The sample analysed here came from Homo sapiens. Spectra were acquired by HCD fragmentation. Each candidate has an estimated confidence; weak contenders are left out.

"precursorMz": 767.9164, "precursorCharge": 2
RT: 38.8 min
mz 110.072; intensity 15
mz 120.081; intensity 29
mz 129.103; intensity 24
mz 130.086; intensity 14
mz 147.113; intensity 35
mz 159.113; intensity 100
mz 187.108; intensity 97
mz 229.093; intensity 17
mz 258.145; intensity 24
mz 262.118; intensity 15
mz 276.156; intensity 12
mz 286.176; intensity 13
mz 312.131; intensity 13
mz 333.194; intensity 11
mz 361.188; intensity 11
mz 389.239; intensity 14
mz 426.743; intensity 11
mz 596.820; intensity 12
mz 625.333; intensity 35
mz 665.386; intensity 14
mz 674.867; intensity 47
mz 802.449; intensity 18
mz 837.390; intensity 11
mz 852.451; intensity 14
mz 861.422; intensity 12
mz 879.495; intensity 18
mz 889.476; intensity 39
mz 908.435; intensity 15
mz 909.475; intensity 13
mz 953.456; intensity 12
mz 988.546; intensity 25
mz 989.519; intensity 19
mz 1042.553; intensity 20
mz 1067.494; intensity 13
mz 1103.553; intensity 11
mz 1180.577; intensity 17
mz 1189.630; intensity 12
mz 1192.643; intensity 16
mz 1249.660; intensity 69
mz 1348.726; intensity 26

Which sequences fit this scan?
- SVVGGFVSHYLLEK [0.99]

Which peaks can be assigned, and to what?
a2 = 159.113 | b2 = 187.108 | y11 = 1249.660 | y12++ = 674.867 | y7 = 889.476 | y11++ = 625.333 | y1 = 147.113 | imm F = 120.081 | y12 = 1348.726 | y8 = 988.546 | y1-H2O = 129.103 | y2-H2O = 258.145 | y6 = 802.449 | y10 = 1192.643 | imm H = 110.072 | internal-GGF = 262.118 | y1-NH3 = 130.086 | y3 = 389.239 | y5 = 665.386 | b3 = 286.176 | y2 = 276.156 | y10++ = 596.820 | internal-VGGF = 361.188

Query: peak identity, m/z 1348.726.
The ion y12 accounts for m/z 1348.726: the last 12 residues (VGGFVSHYLLEK), charge 1+.

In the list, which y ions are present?
y1, y2, y3, y5, y6, y7, y8, y10, y11 and y12.

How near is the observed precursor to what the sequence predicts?
The calculated value is m/z 767.9168, and the resulting error is -0.6 ppm.